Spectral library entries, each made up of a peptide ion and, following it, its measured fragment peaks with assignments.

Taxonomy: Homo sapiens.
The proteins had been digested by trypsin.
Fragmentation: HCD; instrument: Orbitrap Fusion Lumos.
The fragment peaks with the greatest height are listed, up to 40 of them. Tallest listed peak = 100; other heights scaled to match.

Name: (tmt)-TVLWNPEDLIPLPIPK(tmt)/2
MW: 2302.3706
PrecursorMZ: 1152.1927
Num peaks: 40
138.0545 6
173.1496 2
178.3231 10
183.1488 7 internal-IP-CO
204.0861 3
211.1436 5 internal-IP
230.1699 15 whole tag
274.0926 3
308.1970 4 internal-PLP
331.2184 9 b1
342.1304 7 internal-PED
376.2752 4 y1
402.2912 4 a2
421.2794 3 internal-IPLP
430.2868 18 b2
455.2131 5 internal-PEDL
456.1701 2 internal-NPED
473.3288 100 y2
515.3734 3 a3
543.3703 31 b3
568.2975 4 internal-PEDLI
569.2591 2
576.3335 3
582.8303 3
675.4030 4
683.4648 31 y4
701.4547 5 a4
729.4494 20 b4
815.4960 4 a5
843.4914 36 b5
885.5303 2
893.6011 27 y6
1006.6870 3 y7
1069.5859 3 b7
1184.6128 16 b8
1297.6952 13 b9
1410.7756 11 b10
1411.7815 13 b10 isotope
1460.8875 2 y11
1621.9150 2
Confidence: firm, 99%

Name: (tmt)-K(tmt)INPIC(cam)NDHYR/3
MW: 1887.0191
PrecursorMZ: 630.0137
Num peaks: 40
110.0709 28 imm. H
175.1185 49 y1
178.3303 25
183.1487 10
230.1696 73 whole tag
280.2199 42
294.2176 41 b1²⁺
301.1293 9 internal-HY
336.7621 33
350.7597 18 b2²⁺
376.2749 9
393.7845 33
407.7813 100 b3²⁺
432.3110 11
433.3091 10
456.3074 24 b4²⁺
458.2154 10 y3-NH3
475.2410 94 y3
498.8521 23
504.3350 10 b5-NH3²⁺
508.6234 10
512.8489 24 b5²⁺
587.4280 19 b1
624.3417 16 precursor-NH3³⁺
624.6746 37
660.4340 9
707.4009 34 b8²⁺
707.9006 60
738.3651 12
814.5552 26 b3
857.9502 12
858.9482 13
864.3398 37 y6
865.9557 11
866.4534 33
866.9559 46
1074.4736 29 y8
1075.4769 34 y8 isotope
1189.5253 13
1302.6082 9
Confidence: firm, 99%

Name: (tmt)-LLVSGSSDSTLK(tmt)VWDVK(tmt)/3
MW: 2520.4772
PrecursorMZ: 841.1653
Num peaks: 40
110.0709 11
120.0807 9
136.0746 8
141.4722 6
149.8579 6
159.0904 8 imm. W
171.1127 8
175.1195 8
178.3258 100
178.5972 7
187.0712 8
192.5817 7
230.1700 97 whole tag
315.2575 12 a1
343.2544 25 b1
363.1253 8
371.1581 9
376.2762 71 y1
456.3399 34 b2
475.3441 37 y2
489.3598 47
539.2747 12
539.7772 13
555.4026 22 b3
574.2724 10
602.4408 15
767.4760 24 y9²⁺
776.4500 21 y4
818.5139 12
823.9891 21 b12²⁺
873.5260 10 b7
875.5204 15 y5
879.4413 9
984.0437 25 y14²⁺
988.5548 21 b8
1024.0823 30 b15²⁺
1033.5720 20 y15²⁺
1090.1403 10
1182.6757 16
1183.1774 30
Confidence: firm, 99%

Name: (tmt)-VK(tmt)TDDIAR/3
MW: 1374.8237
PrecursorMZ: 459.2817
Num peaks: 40
116.0703 4
158.0921 9 y1-NH3
175.1186 48 y1
178.3322 5
229.1291 5 y2-NH3
230.1699 27 whole tag
285.1348 7
301.2070 6
301.2448 4 a1
329.2383 5 b1
343.7524 4 b2²⁺
359.2405 32 y3
376.2750 4
388.2405 7
444.6068 4
451.7894 17 b4²⁺
473.3090 7
474.2682 16 y4
508.8030 5
509.3029 100 b5²⁺
524.3036 7 y7²⁺
565.8460 12 b6²⁺
573.8385 7
601.3556 9
602.3468 5
609.3647 5
609.8608 18
610.3599 33
610.8628 36
689.3669 5 internal-K(tmt)TDD
690.3442 5 y6
746.4471 4
860.4754 5
861.4720 8
862.4803 9
1048.5765 4
1061.5842 7
1063.5836 9
1065.6014 11
1067.5886 4
Confidence: firm, 99%

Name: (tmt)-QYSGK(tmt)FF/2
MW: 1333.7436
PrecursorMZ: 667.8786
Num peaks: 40
173.1496 11
175.1562 5
178.3228 18
230.1703 69 whole tag
330.2342 23 a1
358.2296 49 b1
493.2964 5 a2
497.8073 12
511.8058 24 b5²⁺
521.2928 23 b2
571.3421 25
585.3416 17 b6²⁺
594.3459 44
608.3242 14 b3
658.8772 10 precursor-H2O²⁺
659.3664 20 precursor-NH3²⁺
665.3606 10
670.4136 5 y3
682.3697 13
727.4339 18 y4
793.4421 5
812.4477 5
814.4661 29 y5
865.4734 6
866.4787 9
867.4871 14
977.5281 55 y6
1012.5406 5
1013.5516 7
1014.5566 11
1015.5397 5
1088.5610 6
1105.5894 23
1160.6118 5
1161.6074 6
1162.6172 9
1176.6215 8
1177.6243 48
1178.6248 69
1179.6327 100
Confidence: firm, 99%

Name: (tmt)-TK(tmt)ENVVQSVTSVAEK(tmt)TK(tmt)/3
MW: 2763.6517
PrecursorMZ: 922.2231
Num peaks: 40
175.1189 13
178.3146 16
178.3341 65
230.1698 93 whole tag
372.2450 13
376.2762 31 y1
417.7939 13 y3²⁺
466.2829 26 b4²⁺
477.3232 17 y2
501.8214 17
515.8167 43 b5²⁺
517.8352 12 y5²⁺
565.3532 40 b6²⁺
629.3829 46 b7²⁺
661.4048 21 y8²⁺
663.8928 26 b8-H2O²⁺
672.8964 38 b8²⁺
713.4286 25 b9-H2O²⁺
722.4343 18 b9²⁺
763.9525 17 b10-H2O²⁺
772.9590 18 b10²⁺
807.4664 23 b11-H2O²⁺
834.5806 23 y3
856.9986 17 b12-H2O²⁺
907.5497 17
913.0587 19
916.2160 41 precursor-H2O³⁺
963.6245 18 y4
1030.6321 16 b5
1034.6537 45 y5
1129.7074 17 b6
1144.6624 15 b15²⁺
1220.7605 25 y7
1268.2498 13
1296.7698 14
1304.2665 34
1305.2708 100
1320.7943 15
1321.8049 32 y8
1687.9789 18
Confidence: firm, 99%